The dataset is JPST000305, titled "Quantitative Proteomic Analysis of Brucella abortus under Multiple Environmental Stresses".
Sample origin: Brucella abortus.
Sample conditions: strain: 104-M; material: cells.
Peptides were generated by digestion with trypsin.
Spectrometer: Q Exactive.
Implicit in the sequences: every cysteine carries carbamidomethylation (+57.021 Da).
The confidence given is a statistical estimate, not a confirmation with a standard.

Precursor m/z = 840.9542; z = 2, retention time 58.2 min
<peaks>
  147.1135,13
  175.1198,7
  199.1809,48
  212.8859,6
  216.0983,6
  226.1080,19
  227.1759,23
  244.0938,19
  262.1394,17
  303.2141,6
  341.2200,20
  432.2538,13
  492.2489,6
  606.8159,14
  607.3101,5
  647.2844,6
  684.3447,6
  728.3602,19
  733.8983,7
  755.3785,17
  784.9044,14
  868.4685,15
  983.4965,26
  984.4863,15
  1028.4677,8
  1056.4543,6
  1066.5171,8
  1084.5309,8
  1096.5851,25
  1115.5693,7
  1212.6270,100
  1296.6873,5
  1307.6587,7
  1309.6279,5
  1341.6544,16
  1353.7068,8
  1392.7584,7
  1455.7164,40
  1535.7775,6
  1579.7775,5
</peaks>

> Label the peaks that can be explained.
175.1198 (y1) | 303.2141 (y2) | 432.2538 (y3) | 684.3447 (y5) | 755.3785 (y6) | 868.4685 (y7) | 983.4965 (y8) | 492.2489 (y8++) | 1096.5851 (y9) | 1296.6873 (y11) | 1353.7068 (y12) | 733.8983 (y13++)

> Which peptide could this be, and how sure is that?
{"VDLGSLIDIAHDEKR": "near certain, 99%"}